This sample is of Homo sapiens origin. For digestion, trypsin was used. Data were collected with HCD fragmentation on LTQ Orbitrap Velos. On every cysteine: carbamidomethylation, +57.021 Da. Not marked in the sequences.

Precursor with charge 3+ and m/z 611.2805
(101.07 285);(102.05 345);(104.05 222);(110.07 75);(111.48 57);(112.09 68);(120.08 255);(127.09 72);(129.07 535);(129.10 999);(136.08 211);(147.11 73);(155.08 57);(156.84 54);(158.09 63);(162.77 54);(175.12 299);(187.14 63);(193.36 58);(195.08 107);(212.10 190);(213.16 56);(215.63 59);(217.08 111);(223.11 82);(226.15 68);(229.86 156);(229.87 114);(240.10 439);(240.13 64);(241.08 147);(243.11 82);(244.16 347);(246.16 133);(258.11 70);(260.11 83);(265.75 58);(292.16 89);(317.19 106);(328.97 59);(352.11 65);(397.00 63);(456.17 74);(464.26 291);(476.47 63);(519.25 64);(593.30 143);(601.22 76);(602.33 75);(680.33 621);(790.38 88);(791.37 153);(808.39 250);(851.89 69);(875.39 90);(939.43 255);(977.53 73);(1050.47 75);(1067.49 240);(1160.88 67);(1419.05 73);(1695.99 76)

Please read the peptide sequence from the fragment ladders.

For the precursor at m/z 611.2805 in charge state 3+, the neutral mass is 1830.820 Da.

y ladder as read from the C-terminus, with water plus a proton (19.018) as the base:
y1 175.12: +156.10 = R
y2 246.16: +71.04 = A
y3 317.19: +71.03 = A
y4 464.26: +147.07 = F
y5 593.30: +129.04 = E
y6 680.33: +87.03 = S
y7 808.39: +128.06 = Q
y8 939.43: +131.04 = M
y9 1067.49: +128.06 = Q
From the last y ion to the whole peptide (MH+): 764.34 = a gap of unknown composition

Putting the steps together: <764.34>QMQSEFAAR. This is not a full sequence.

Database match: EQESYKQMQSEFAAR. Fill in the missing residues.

The gap of 764.34 is EQESYK, calculated 764.334.
Peptide mass: 1830.821 Da (calculated).

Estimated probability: 99%
Fragment matches:
101.07 immonium Q
102.05 a1+
104.05 immonium M
112.09 immonium R-NH3
120.08 immonium F
136.08 immonium Y
158.09 y1-NH3+
175.12 y1+
217.08 int ES
240.10 b2-H2O+
241.08 b2-NH3+
246.16 y2+
258.11 b2+
260.11 int QM
292.16 int YK
317.19 y3+
456.17 b4-H2O+
464.26 y4+
593.30 y5+
680.33 y6+
790.38 y7-H2O+
791.37 y7-NH3+
808.39 y7+
851.89 y14++
875.39 b7-H2O+
939.43 y8+
1050.47 y9-NH3+
1067.49 y9+